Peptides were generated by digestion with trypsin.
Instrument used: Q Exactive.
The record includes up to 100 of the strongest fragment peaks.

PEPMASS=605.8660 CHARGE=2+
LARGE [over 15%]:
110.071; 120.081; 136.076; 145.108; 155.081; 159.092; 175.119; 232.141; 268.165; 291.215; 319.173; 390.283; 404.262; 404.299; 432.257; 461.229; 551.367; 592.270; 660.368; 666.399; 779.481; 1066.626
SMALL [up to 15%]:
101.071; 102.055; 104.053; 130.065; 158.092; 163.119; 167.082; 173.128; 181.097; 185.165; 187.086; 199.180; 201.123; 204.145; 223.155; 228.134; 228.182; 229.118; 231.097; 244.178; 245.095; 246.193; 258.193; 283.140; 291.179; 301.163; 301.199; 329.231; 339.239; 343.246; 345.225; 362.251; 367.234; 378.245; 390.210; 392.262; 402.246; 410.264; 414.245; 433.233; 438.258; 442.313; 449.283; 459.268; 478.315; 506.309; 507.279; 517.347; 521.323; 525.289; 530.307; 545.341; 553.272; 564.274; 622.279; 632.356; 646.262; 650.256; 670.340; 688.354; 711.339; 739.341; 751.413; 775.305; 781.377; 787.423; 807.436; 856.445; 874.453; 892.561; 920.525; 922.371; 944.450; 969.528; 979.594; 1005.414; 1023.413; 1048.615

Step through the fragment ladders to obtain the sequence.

The precursor at m/z 605.8660, charge 2+, has a neutral mass of 1209.717 Da.

y ions: C-terminus first, starting mass water plus a proton (19.018):
y1 291.215: +272.197 = K(+144.10)
y2 404.299: +113.084 = L/I
y3 551.367: +147.068 = F
y4 666.399: +115.032 = D
y5 779.481: +113.082 = L/I
y6 892.561: +113.080 = L/I
y7 979.594: +87.033 = S
Delta (MH+ - last y): 231.13 = S with the terminal +144.10

b ions in order from the N-terminus, measured from a proton (1.007):
b1 232.141: +231.134 = S with the terminal +144.10
b2 319.173: +87.032 = S
b3 432.257: +113.084 = L/I
b4 545.341: +113.084 = L/I
b5 660.368: +115.027 = D
b6 807.436: +147.068 = F
b7 920.525: +113.089 = L/I
Beyond the last b ion, up to the whole peptide (MH+, less water): 272.19 = K(+144.10)

(+144.10)-SSLLDFLK(+144.10), calculated mass 1209.721 Da, is the peptide that was matched. Note that the steps do not separate L from I.

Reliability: 99%
Fragment annotation: y1 291.215, y2 404.299, y3 551.367, y4 666.399, y5 779.481, y6 892.561, y7 979.594, b1 232.141, b2 319.173, b3 432.257, b4 545.341, b5 660.368, b6 807.436, b7 920.525, b2-H2O 301.163, b3-H2O 414.245, a1 204.145, a2 291.179, a3 404.262, a4 517.347, SL-CO internal 173.128, SL internal 201.123, LD internal 229.118, imm F 120.081, tag ion 145.108